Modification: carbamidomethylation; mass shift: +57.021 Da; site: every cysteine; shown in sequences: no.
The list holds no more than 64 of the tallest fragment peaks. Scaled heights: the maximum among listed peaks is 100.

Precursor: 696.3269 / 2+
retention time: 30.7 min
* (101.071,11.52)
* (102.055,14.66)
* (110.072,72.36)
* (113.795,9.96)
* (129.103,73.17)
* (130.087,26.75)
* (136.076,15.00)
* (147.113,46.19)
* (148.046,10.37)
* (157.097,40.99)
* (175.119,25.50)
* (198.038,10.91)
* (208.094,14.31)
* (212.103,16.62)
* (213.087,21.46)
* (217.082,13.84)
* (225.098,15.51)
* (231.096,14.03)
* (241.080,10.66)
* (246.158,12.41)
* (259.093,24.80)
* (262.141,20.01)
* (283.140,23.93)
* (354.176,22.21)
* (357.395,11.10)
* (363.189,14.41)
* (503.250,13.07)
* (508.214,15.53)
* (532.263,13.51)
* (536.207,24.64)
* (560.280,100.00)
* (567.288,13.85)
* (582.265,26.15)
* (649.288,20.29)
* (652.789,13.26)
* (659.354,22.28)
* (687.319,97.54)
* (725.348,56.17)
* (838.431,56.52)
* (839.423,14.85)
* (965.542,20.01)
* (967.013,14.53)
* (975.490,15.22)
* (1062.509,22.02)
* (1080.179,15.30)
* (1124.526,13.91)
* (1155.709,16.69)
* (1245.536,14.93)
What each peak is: {"precursor-H2O^2": 687.32, "y1-H2O": 129.10, "immonium H": 110.07, "y8": 838.43, "y7": 725.35, "y1": 147.11, "y1-NH3": 130.09, "b2": 259.09, "b5-H2O": 536.21, "y7-H2O^2": 354.18, "b6-H2O": 649.29, "y2": 262.14, "internal-SH": 225.10, "y9": 975.49, "b12": 1245.54, "a1": 102.06, "y3": 363.19, "a2": 231.10, "y11^2": 567.29, "internal-TD": 217.08, "y5-H2O": 503.25, "b2-H2O": 241.08}
Putative peptide: EEASHLGFSATDK
Estimated confidence: 99%
Mods: none | Theoretical neutral mass: 1390.6365 Da | Mass error: +2.0 ppm | Backbone bonds with an ion: 7 of 12 | Protein's organism: Homo sapiens | Neutral mass: 1390.639 Da

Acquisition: Organism: Homo sapiens. The proteins were cleaved with trypsin. Fragmentation mode: HCD.